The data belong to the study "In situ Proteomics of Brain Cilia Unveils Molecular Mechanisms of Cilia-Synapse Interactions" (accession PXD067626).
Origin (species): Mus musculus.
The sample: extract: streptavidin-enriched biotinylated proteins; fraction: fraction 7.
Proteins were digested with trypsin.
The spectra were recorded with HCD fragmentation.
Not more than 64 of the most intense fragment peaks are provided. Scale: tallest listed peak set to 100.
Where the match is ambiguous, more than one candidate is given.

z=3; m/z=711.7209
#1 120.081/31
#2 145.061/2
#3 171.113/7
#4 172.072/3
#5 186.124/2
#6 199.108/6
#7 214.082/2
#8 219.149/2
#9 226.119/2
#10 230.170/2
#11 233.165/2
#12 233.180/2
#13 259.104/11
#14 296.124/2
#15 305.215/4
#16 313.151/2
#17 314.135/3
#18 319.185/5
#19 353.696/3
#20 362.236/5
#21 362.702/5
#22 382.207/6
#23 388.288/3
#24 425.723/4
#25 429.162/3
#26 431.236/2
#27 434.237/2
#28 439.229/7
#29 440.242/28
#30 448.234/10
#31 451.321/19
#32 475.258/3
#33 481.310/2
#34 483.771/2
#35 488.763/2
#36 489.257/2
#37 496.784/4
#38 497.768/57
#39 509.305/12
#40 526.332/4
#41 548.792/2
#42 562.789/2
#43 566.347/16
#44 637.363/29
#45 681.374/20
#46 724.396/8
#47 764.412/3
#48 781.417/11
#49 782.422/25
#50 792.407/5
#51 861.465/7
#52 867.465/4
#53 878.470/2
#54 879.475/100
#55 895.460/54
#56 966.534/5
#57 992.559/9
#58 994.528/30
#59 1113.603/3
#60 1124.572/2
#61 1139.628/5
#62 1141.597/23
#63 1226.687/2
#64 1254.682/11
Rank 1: [TMTpro]-GFQSGNVFLPTDDK[TMTpro]
Reliability: 99%
Also possible: n/a
Mods: a TMTpro tag on the N-terminus and a TMTpro tag on K14
Elemental formula: C84[13C]14H151N19[15N]4O29
Calculated monoisotopic mass: 2132.1399 Da
Matched intensity: 78%
Cleavages seen: 13 of 13
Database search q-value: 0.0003
Precursor neutral mass: 2132.141 Da
Peaks accounted for: 451.321 = y1, 566.347 = y2, 681.374 = y3, 782.422 = y4, 879.475 = y5, 440.242 = y5^2+, 992.559 = y6, 496.784 = y6^2+, 1139.628 = y7, 362.236 = b1, 509.305 = b2, 637.363 = b3, 724.396 = b4, 781.417 = b5, 895.460 = b6, 994.528 = b7, 1141.597 = b8, 1254.682 = b9, 764.412 = y4-H2O, 861.465 = y5-H2O, 431.236 = y5-H2O^2+, 1124.572 = b8-NH3, 481.310 = a2, 867.465 = a6, 966.534 = a7, 1113.603 = a8, 1226.687 = a9, 145.061 = SG internal, 171.113 = PT-CO internal, 172.072 = GN internal, 199.108 = PT internal, 259.104 = SGN internal, 296.124 = PTD-H2O internal, 314.135 = PTD internal, 429.162 = PTDD internal, 120.081 = F immonium, 305.215 = tag ion